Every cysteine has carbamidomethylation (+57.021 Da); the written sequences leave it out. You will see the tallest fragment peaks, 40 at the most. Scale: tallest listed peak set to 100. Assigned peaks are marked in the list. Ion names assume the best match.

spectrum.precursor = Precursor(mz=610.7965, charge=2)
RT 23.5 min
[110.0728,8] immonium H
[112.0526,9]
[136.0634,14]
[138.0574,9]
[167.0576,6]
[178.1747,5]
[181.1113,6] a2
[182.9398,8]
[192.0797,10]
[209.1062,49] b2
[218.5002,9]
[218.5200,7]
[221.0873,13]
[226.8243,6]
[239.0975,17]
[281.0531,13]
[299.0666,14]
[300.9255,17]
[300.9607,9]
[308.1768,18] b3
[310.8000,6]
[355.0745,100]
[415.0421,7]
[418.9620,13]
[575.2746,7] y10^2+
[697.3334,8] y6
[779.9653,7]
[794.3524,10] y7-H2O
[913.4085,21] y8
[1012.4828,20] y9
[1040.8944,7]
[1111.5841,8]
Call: AHVTDYSNASR
Assignment confidence: 90%
Mods: none; Chemical formula: C50H77N17O19; Calculated monoisotopic mass: 1219.5582 Da; Precursor mass error: +16.6 ppm; Matched intensity: 32%; Bond coverage: 4 of 10; Observed mass: 1219.578 Da

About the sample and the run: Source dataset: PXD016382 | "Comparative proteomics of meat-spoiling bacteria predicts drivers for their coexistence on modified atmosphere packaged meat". Experimental condition: material: bacterial cells; medium: meat simulation medium; time: exponential growth phase. Proteolysis was carried out with trypsin. MS instrument: Q Exactive HF-X | fragmentation: HCD.